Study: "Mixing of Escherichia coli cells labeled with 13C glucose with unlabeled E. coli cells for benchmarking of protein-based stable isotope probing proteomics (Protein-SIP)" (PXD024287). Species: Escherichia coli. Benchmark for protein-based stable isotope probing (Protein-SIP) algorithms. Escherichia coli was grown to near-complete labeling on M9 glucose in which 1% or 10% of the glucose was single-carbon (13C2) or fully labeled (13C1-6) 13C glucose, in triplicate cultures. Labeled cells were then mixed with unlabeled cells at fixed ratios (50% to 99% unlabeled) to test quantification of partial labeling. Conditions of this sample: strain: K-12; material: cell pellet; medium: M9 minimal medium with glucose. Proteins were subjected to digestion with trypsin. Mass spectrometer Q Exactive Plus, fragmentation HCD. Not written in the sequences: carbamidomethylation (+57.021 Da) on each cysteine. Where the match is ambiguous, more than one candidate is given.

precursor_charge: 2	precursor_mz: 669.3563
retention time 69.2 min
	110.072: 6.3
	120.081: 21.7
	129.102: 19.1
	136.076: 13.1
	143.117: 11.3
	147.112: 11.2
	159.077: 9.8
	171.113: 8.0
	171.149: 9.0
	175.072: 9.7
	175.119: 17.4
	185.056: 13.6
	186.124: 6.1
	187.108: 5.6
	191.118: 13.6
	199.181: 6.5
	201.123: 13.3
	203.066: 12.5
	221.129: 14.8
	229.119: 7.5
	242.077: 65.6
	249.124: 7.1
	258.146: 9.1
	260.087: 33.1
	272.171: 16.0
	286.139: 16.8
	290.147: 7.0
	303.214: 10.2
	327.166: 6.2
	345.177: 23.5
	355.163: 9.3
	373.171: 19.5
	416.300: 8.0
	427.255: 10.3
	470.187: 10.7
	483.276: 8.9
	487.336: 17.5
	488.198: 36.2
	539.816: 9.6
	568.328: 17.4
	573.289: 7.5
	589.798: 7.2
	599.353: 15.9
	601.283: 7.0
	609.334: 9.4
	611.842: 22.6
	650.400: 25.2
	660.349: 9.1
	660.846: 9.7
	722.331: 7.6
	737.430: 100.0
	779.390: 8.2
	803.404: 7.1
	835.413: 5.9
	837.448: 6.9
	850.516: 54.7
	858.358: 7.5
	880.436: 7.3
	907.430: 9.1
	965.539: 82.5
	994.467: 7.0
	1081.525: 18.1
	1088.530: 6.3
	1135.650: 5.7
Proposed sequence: DSGLDISYALRK
P(correct): 0.99
Mods: none
Chemical formula: C58H96N16O20
Calculated monoisotopic mass: 1336.6987 Da
Precursor mass error: -0.5 ppm
Cleavages seen: 11 of 11
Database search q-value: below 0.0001
Protein's organism: Escherichia coli
Neutral mass: 1336.698 Da
Order taken from the database: none
Matched peaks:
	110.072: 6.3 = ?
	120.081: 21.7 = ?
	129.102: 19.1 = y1-18
	136.076: 13.1 = immonium Y
	143.117: 11.3 = int GL-28
	147.112: 11.2 = y1
	159.077: 9.8 = ?
	171.113: 8.0 = int GL
	171.149: 9.0 = ?
	175.072: 9.7 = a2
	175.119: 17.4 = ?
	185.056: 13.6 = b2-18
	186.124: 6.1 = ?
	187.108: 5.6 = ?
	191.118: 13.6 = ?
	199.181: 6.5 = ?
	201.123: 13.3 = int IS
	203.066: 12.5 = b2
	221.129: 14.8 = ?
	229.119: 7.5 = int LD
	242.077: 65.6 = b3-18
	249.124: 7.1 = ?
	258.146: 9.1 = int SGL
	260.087: 33.1 = b3
	272.171: 16.0 = ?
	286.139: 16.8 = int GLD
	290.147: 7.0 = ?
	303.214: 10.2 = y2
	327.166: 6.2 = ?
	345.177: 23.5 = a4
	355.163: 9.3 = b4-18
	373.171: 19.5 = b4
	416.300: 8.0 = y3
	427.255: 10.3 = ?
	470.187: 10.7 = b5-18
	483.276: 8.9 = y8^2
	487.336: 17.5 = y4
	488.198: 36.2 = b5
	539.816: 9.6 = y9^2
	568.328: 17.4 = y10^2
	573.289: 7.5 = a6
	589.798: 7.2 = ?
	599.353: 15.9 = ?
	601.283: 7.0 = b6
	609.334: 9.4 = ?
	611.842: 22.6 = y11^2
	650.400: 25.2 = y5
	660.349: 9.1 = p-18^2
	660.846: 9.7 = p-17^2
	722.331: 7.6 = ?
	737.430: 100.0 = y6
	779.390: 8.2 = ?
	803.404: 7.1 = ?
	835.413: 5.9 = ?
	837.448: 6.9 = ?
	850.516: 54.7 = y7
	858.358: 7.5 = ?
	880.436: 7.3 = ?
	907.430: 9.1 = ?
	965.539: 82.5 = y8
	994.467: 7.0 = ?
	1081.525: 18.1 = ?
	1088.530: 6.3 = ?
	1135.650: 5.7 = y10